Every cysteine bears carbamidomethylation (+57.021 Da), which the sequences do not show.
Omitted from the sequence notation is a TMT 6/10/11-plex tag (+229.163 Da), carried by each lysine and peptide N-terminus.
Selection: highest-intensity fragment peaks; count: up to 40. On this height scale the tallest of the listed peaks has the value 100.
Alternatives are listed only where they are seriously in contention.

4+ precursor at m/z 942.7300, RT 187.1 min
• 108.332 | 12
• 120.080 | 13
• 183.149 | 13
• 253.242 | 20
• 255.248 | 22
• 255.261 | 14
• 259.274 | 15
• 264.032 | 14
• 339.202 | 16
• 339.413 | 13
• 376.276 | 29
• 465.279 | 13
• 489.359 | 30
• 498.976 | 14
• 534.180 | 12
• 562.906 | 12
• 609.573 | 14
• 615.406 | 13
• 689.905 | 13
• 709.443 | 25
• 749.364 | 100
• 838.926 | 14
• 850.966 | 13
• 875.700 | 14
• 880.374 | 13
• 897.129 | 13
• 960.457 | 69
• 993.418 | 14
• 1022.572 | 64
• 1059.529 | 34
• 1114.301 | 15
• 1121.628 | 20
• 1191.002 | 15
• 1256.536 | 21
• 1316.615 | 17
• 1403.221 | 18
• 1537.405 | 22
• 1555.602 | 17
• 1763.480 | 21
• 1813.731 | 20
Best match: EFQDPNVCAFMVEPIQGEAGVVVPSEGYLK (90%)
Chemical formula: C164[13C]8H265N37[15N]2O51S2 | Monoisotopic mass: 3766.8992 Da | Mass error: -2.2 ppm | Intensity explained: 47% | Cleavages seen: 8 of 29 | Observed mass: 3766.891 Da | Residues whose order the peaks leave open: E1-D4, P5-N6, C8-V22, P24-E26, G27-Y28
Peaks accounted for: b4 749.36 | b6 960.46 | y7 1022.57 | b7 1059.53 | y2 489.36 | y1 376.28 | y4 709.44 | y8 1121.63 | int. PIQ 339.20 | imm F 120.08

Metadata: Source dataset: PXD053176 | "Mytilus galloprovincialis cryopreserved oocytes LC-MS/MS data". Sampled organism(s): Mytilus galloprovincialis. Sample details: material: oocytes; multiplexed conditions: seawater control, DMSO 1.5 M, ethylene glycol 1.5 M, each cryoprotectant with flash freezing or monitored slow freezing; fraction: 5. Protease used: trypsin. Instrument for these spectra: LTQ Orbitrap Elite.